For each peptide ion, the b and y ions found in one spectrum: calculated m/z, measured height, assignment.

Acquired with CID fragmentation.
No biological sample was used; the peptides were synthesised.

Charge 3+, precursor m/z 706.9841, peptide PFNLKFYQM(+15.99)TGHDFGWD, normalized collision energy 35
245.128	6 (b2+),
320.124	5 (y2+),
359.171	6 (b3+),
374.213	1 (b6++),
377.146	2 (y3+),
417.164	1 (y7++),
455.745	2 (b7++),
467.688	2 (y8++),
472.255	6 (b4+),
524.214	5 (y4+),
541.206	5 (y9++),
593.292	10 (b9++),
600.350	14 (b5+),
605.235	8 (y10++),
639.241	8 (y5+),
643.816	12 (b10++),
672.326	8 (b11++),
686.767	8 (y11++),
740.856	7 (b12++),
747.419	8 (b6+),
760.301	2 (y12++),
776.300	2 (y6+),
798.369	14 (b13++),
824.348	7 (y13++),
833.321	5 (y7+),
871.903	24 (b14++),
880.891	7 (y14++),
900.414	90 (b15++),
910.482	5 (b7+),
934.369	4 (y8+),
937.912	23 (y15++),
993.454	100 (b16++),
1011.446	12 (y16++),
1038.541	2 (b8+),
1081.404	4 (y9+),
1185.576	2 (b9+),
1209.463	1 (y10+),
1286.624	1 (b10+),
1343.645	1 (b11+),
1372.526	1 (y11+),
1519.595	1 (y12+)

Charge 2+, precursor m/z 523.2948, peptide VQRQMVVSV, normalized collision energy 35
205.118	50 (y2+),
228.134	3 (b2+),
256.651	1 (b4++),
304.187	18 (y3+),
322.171	1 (b5++),
371.705	15 (b6++),
384.235	3 (b3+),
403.255	5 (y4+),
409.731	1 (y7++),
421.239	25 (b7++),
464.755	94 (b8++),
473.761	14 (y8++),
512.294	2 (b4+),
534.296	1 (y5+),
643.334	11 (b5+),
662.354	2 (y6+),
742.403	52 (b6+),
818.455	10 (y7+),
841.471	100 (b7+),
928.503	25 (b8+),
946.514	2 (y8+)

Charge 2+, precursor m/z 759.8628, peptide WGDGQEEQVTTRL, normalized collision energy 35
244.108	2 (b2+),
288.203	9 (y2+),
359.135	12 (b3+),
359.216	12 (y6++),
389.251	18 (y3+),
416.156	3 (b4+),
488.259	1 (y8++),
490.298	100 (y4+),
544.215	11 (b5+),
552.288	2 (y9++),
580.799	1 (y10++),
589.367	57 (y5+),
638.312	9 (y11++),
666.823	4 (y12++),
673.258	9 (b6+),
694.315	58 (b12++),
717.425	48 (y6+),
802.300	9 (b7+),
846.468	46 (y7+),
930.359	10 (b8+),
975.511	52 (y8+),
1029.427	28 (b9+),
1103.569	9 (y9+),
1130.475	6 (b10+),
1160.591	21 (y10+),
1231.523	3 (b11+),
1275.618	10 (y11+),
1332.639	9 (y12+),
1387.624	1 (b12+)

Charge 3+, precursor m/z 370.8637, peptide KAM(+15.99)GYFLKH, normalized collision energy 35
156.077	68 (y1+),
174.091	1 (b3++),
199.132	10 (y3++),
200.139	3 (b2+),
202.602	1 (b4++),
272.666	19 (y4++),
284.133	9 (b5++),
284.172	9 (y2+),
347.175	7 (b3+),
354.197	7 (y5++),
357.668	15 (b6++),
397.256	15 (y3+),
404.196	6 (b4+),
414.210	10 (b7++),
456.226	22 (y7++),
478.257	48 (b8++),
491.744	100 (y8++),
544.324	7 (y4+),
567.260	7 (b5+),
707.388	1 (y5+),
714.328	2 (b6+),
764.409	4 (y6+),
827.412	1 (b7+)

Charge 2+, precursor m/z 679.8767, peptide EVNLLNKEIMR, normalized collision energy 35
229.118	3 (b2+),
306.159	11 (y2+),
338.694	1 (y5++),
343.161	15 (b3+),
395.716	2 (y6++),
406.237	1 (b7++),
419.243	29 (y3+),
452.258	7 (y7++),
456.245	13 (b4+),
508.800	13 (y8++),
527.301	1 (b9++),
548.286	32 (y4+),
565.821	86 (y9++),
569.329	9 (b5+),
615.355	41 (y10++),
676.381	4 (y5+),
683.372	1 (b6+),
790.424	100 (y6+),
811.467	4 (b7+),
903.508	74 (y7+),
940.510	12 (b8+),
1016.592	17 (y8+),
1053.594	7 (b9+),
1130.635	20 (y9+),
1184.634	8 (b10+),
1229.703	1 (y10+)

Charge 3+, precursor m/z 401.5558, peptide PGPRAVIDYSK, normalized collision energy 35
147.113	16 (y1+),
155.081	10 (b2+),
199.108	4 (y3++),
204.621	3 (b4++),
234.145	12 (y2+),
240.140	4 (b5++),
252.134	1 (b3+),
256.621	1 (y4++),
289.674	34 (b6++),
313.163	6 (y5++),
346.216	16 (b7++),
397.208	3 (y3+),
398.216	1 (y7++),
403.730	3 (b8++),
408.235	1 (b4+),
476.267	2 (y8++),
479.272	5 (b5+),
485.261	11 (b9++),
512.235	31 (y4+),
524.793	91 (y9++),
528.777	12 (b10++),
553.304	100 (y10++),
578.341	26 (b6+),
625.319	20 (y5+),
691.425	6 (b7+),
724.388	1 (y6+),
795.425	1 (y7+),
806.452	8 (b8+),
951.526	1 (y8+),
969.515	2 (b9+)

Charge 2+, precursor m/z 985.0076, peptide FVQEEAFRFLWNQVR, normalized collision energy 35
274.187	1 (y2+),
375.203	2 (b3+),
402.246	4 (y3+),
504.245	2 (b4+),
504.251	2 (b8++),
516.289	12 (y4+),
559.815	4 (y8++),
633.288	9 (b5+),
633.349	9 (y9++),
634.327	5 (b10++),
668.867	53 (y10++),
702.368	30 (y5+),
704.325	8 (b6+),
727.367	7 (b11++),
733.389	51 (y11++),
784.388	7 (b12++),
797.910	10 (y12++),
815.452	24 (y6+),
848.418	5 (b13++),
851.393	7 (b7+),
861.939	7 (y13++),
911.473	7 (y14++),
962.521	100 (y7+),
1007.495	18 (b8+),
1118.622	3 (y8+),
1154.563	10 (b9+),
1265.690	3 (y9+),
1267.647	24 (b10+),
1336.727	4 (y10+),
1453.726	21 (b11+),
1465.770	1 (y11+),
1567.769	9 (b12+),
1594.812	1 (y12+),
1695.828	7 (b13+),
1722.871	1 (y13+),
1794.896	17 (b14+),
1821.939	1 (y14+)

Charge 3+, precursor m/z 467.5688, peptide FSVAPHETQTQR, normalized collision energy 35
152.092	1 (y2++),
175.119	1 (y1+),
235.108	14 (b2+),
266.646	1 (y4++),
303.178	1 (y2+),
317.169	1 (y5++),
320.166	1 (b6++),
334.176	1 (b3+),
381.691	1 (y6++),
384.687	1 (b7++),
404.225	1 (y3+),
405.213	2 (b4+),
450.220	7 (y7++),
498.746	25 (y8++),
499.241	25 (b9++),
532.284	1 (y4+),
534.265	29 (y9++),
549.764	1 (b10++),
583.799	100 (y10++),
627.315	36 (y11++),
633.331	2 (y5+),
639.325	1 (b6+),
762.374	1 (y6+),
768.367	1 (b7+),
899.433	1 (y7+),
996.486	1 (y8+),
997.474	1 (b9+),
1067.523	1 (y9+)

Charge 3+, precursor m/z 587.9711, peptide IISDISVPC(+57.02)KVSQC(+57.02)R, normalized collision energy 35
175.119	1 (y1+),
227.175	7 (b2+),
232.108	1 (y3++),
275.624	1 (y4++),
314.207	1 (b3+),
335.150	1 (y2+),
389.205	1 (y6++),
429.234	2 (b4+),
463.208	1 (y3+),
469.221	1 (y7++),
517.747	7 (y8++),
542.318	3 (b5+),
550.240	2 (y4+),
557.302	1 (b10++),
567.281	3 (y9++),
606.836	1 (b11++),
610.797	11 (y10++),
629.350	1 (b6+),
649.309	1 (y5+),
650.352	1 (b12++),
667.339	2 (y11++),
714.382	1 (b13++),
724.853	4 (y12++),
728.419	1 (b7+),
768.369	100 (y13++),
777.404	1 (y6+),
794.397	1 (b14++),
824.911	4 (y14++),
825.472	4 (b8+),
937.434	1 (y7+),
985.502	1 (b9+),
1034.487	1 (y8+),
1113.597	1 (b10+),
1212.666	1 (b11+),
1220.587	1 (y10+)